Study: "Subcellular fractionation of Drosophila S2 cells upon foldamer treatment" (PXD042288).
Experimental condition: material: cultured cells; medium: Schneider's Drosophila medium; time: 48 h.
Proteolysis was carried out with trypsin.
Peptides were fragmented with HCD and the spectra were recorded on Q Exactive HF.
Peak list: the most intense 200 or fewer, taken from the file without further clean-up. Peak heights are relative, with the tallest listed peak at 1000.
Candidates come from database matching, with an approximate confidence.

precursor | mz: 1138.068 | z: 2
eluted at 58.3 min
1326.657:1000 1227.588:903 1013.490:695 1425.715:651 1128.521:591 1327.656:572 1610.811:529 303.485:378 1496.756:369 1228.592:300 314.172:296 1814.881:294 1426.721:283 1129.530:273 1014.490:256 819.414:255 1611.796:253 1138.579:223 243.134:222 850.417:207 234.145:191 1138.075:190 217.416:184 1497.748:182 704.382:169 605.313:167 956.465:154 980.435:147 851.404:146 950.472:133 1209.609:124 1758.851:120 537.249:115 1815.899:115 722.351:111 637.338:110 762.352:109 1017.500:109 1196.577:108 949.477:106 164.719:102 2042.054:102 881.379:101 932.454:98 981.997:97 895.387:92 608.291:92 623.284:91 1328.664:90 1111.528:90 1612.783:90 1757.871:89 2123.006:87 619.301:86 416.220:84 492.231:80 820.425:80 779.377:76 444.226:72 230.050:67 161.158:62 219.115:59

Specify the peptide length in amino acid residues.
21 residues.

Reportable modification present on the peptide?
No modification to report.

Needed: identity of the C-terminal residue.
Lysine (K)

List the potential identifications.
LEAFGFNAVVVDGHDVEELSK (0.99)

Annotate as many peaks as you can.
[(219.115, "int AF"), (234.145, "y(2)"), (243.134, "b(2)"), (314.172, "b(3)"), (605.313, "y(5)"), (704.382, "y(6)"), (762.352, "b(7)-NH3"), (779.377, "b(7)"), (819.414, "y(7)"), (850.417, "b(8)"), (932.454, "b(9)-NH3"), (949.477, "b(9)"), (956.465, "y(8)"), (1013.490, "y(9)"), (1014.490, "y(9) M+1"), (1128.521, "y(10)"), (1129.530, "y(10) M+1"), (1138.075, "prec(2+)"), (1138.579, "prec(2+) M+1"), (1227.588, "y(11)"), (1228.592, "y(11) M+1"), (1326.657, "y(12)"), (1327.656, "y(12) M+1"), (1328.664, "y(12) M+2"), (1425.715, "y(13)"), (1426.721, "y(13) M+1"), (1496.756, "y(14)"), (1497.748, "y(14) M+1"), (1610.811, "y(15)"), (1757.871, "y(16)"), (1814.881, "y(17)"), (1815.899, "y(17) M+1")]

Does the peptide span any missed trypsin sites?
Missed cleavages: none.

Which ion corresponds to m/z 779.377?
Ion b(7) is the peak at m/z 779.377: the first 7 residues (LEAFGFN), charge 1+.

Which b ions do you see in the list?
b2, b3, b7, b8 and b9.

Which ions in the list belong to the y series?
y2, y5, y6, y7, y8, y9, y10, y11, y12, y13, y14, y15, y16 and y17.